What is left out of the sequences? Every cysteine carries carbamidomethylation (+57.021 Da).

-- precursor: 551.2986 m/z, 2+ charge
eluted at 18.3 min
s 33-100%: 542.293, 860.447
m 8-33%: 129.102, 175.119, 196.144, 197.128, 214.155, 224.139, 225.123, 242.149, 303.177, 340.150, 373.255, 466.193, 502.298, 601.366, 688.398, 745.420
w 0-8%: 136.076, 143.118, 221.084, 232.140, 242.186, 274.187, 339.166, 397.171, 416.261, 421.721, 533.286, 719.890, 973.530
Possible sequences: {"QLDGSVEVVR": "99%"}
Modifications: none; Formula: C46H80N14O17; Precursor mass error: +0.1 ppm; Observed mass: 1100.583 Da
Assigned peaks: 175.119 -> y1, 214.155 -> a2, 224.139 -> b2-H2O, 225.123 -> b2-NH3, 242.149 -> b2, 274.187 -> y2, 339.166 -> b3-H2O, 340.150 -> b3-NH3, 373.255 -> y3, 397.171 -> b4-NH3, 421.721 -> y8-H2O++, 502.298 -> y4, 542.293 -> prec-H2O++, 601.366 -> y5, 688.398 -> y6, 745.420 -> y7, 860.447 -> y8, 973.530 -> y9

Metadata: Recorded for this sample: material: biological traces on historical clothing; extract: SDS-PAGE single band, trypsin digest. Protein digestion was performed with trypsin. MS instrument: Orbitrap Astral.